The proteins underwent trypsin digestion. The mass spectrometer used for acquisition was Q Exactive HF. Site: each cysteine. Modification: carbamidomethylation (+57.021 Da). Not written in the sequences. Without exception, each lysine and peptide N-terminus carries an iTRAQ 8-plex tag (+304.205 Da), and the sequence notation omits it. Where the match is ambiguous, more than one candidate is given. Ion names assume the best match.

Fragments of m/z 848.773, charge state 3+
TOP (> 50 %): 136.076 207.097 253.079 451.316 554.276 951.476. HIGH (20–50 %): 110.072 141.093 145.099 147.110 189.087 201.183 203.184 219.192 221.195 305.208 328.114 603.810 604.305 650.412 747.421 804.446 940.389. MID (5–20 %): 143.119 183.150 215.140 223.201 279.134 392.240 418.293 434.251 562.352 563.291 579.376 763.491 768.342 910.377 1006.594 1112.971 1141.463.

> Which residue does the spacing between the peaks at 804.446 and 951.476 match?
The gap equals 147.030 and corresponds to methionine (M) with oxidation, which has a residue mass of 147.035.

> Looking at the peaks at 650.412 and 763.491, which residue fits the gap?
Gap: 113.079 | Match: leucine or isoleucine (L/I) | Residue mass: 113.084

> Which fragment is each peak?
451.316 y1 +K
579.376 y2 +Q
650.412 y3 +A
763.491 y4 +L
1006.594 y6 +NE
434.251 b1 +E
563.291 b2 +E
747.421 b4 +LA
804.446 b5 +G
951.476 b6 +M(ox)
562.352 y2-17
328.114 internal PDD

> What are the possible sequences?
1. EELAGM(ox)PDDFINELAQK | very high

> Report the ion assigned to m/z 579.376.
The peak at m/z 579.376 belongs to y2, i.e. the last 2 residues (QK), charge 1+.